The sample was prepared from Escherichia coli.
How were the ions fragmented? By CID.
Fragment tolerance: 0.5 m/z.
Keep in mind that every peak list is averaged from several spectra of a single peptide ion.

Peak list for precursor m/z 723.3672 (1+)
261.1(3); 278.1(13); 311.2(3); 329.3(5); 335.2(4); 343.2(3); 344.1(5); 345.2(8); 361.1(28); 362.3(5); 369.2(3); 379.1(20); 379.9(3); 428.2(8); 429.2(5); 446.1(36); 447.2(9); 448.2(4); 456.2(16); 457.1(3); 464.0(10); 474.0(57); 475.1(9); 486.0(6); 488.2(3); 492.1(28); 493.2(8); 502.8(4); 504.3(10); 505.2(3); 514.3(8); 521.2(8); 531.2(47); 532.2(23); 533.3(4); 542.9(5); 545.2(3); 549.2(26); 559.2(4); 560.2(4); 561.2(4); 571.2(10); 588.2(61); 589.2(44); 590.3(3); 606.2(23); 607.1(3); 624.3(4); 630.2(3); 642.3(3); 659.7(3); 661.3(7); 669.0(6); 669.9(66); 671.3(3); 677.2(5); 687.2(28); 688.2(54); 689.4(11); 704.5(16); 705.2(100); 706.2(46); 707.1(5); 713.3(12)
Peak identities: {"y5": 446.1, "b2": 278.1, "b3": 379.1, "b4": 492.1, "b5": 549.2, "b6": 606.2, "y5-H2O": 428.2, "b5-H2O": 531.2, "b6-H2O": 588.2, "p-H2O": 705.2, "y5 isotope": 447.2, "b4 isotope": 493.2, "b6 isotope": 607.1}
First choice: YNTLGGV [secure, 99%]
Molecular formula: C32H50N8O11
Theoretical neutral mass: 722.3599 Da
Share of listed intensity explained: 39%
Backbone bonds with an ion: 5 of 6
Species: Escherichia coli
Stretches of unproven order: Y1-N2